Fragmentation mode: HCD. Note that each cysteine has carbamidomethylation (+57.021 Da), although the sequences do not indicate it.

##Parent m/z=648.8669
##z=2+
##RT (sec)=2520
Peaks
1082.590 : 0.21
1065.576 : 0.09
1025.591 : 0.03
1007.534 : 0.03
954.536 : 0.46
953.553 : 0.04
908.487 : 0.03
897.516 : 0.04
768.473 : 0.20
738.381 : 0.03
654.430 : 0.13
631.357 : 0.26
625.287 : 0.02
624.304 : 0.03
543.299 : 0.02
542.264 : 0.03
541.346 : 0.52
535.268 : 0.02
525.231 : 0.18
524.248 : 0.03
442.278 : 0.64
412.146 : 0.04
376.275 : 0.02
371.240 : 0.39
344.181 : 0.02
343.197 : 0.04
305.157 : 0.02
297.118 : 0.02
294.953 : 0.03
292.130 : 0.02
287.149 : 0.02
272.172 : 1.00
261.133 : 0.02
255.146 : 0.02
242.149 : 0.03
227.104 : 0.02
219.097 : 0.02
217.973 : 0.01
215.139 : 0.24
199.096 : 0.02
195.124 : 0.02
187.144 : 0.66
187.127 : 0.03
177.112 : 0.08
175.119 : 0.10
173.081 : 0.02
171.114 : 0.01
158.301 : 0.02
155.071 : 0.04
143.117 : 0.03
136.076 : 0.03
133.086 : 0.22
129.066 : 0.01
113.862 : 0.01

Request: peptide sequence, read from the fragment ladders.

The neutral mass of the precursor (m/z 648.8669, 2+) is 1295.719 Da.

y-ion series, C-terminus onward, starting at 19.018 (water plus a proton):
y1 175.119: +156.101 = R
y2 272.172: +97.053 = P
y3 371.240: +99.068 = V
y4 442.278: +71.038 = A
y5 541.346: +99.068 = V
y6 654.430: +113.084 = L/I
y7 768.473: +114.043 = N
y8 897.516: +129.043 = a mass that would fit E
y9 954.536: +57.020 = G
y10 1082.590: +128.054 = Q
From: last y ion; to: whole peptide (MH+); difference: 214.14 = a gap that could be L/I + T

Reading the b ions from the N-terminus, with a proton (1.007) as the start:
b2 215.139: +214.132 = a gap that could be L/I + T
b3 343.197: +128.058 = Q

Partial sequence: <214.132>QG<129.043>NLVAVPR. L stands for leucine or isoleucine, which have the same mass.

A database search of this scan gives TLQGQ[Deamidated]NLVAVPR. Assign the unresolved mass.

The gap of 214.132 is TL, calculated 214.132.
The gap of 129.043 is Q[Deamidated], calculated 129.043.
Its calculated mass is 1295.720 Da, and the precursor gives 1295.719.

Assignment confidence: confident
Marked peaks:
ion	m/z
y1	175.119
y2	272.172
y3	371.240
y4	442.278
y5	541.346
y6	654.430
y7	768.473
y8	897.516
y9	954.536
y10	1082.590
b2	215.139
b3	343.197
y2-NH3	255.146
y10-NH3	1065.576
b7-H2O	738.381
b9-H2O	908.487
a2	187.144
internal-VA-CO	143.117
internal-VA	171.114
internal-LQ	242.149